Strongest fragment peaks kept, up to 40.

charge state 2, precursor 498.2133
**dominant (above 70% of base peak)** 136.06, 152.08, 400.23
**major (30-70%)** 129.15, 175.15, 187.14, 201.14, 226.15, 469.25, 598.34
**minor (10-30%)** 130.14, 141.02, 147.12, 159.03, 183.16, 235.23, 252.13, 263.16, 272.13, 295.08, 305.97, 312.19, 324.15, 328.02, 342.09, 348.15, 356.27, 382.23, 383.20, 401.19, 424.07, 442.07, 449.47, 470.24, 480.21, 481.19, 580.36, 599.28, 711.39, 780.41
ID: ADLES[+79.9663]PQR
Estimated confidence: almost certain
Mods: phosphorylation on S5; Monoisotopic mass: 994.4121 Da; Precursor mass error: -0.0 ppm; Share of listed intensity explained: 41%; Backbone bonds with an ion: 3 of 7; Protein match: Krueppel-like factor 13 (Klf13, Q9JJZ6); Location: 159-166; Residues the ladder does not order: A1-D2, L3-S5, P6-Q7
Assigned peaks:
* 175.15 = y1
* 400.23 = y3
* 187.14 = b2
* 382.23 = y3-18
* 383.20 = y3-17
* 469.25 = y4-98
* 598.34 = y5-98
* 711.39 = y6-98
* 159.03 = a2
* 272.13 = a3
* 449.47 = precursor-98^2+
* 401.19 = y3 isotope
* 470.24 = y4-98 isotope
* 599.28 = y5-98 isotope

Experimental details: The sample was obtained from Mus musculus. Instrument: Orbitrap Fusion Lumos. The fragment scans are low resolution (about ±0.5 m/z).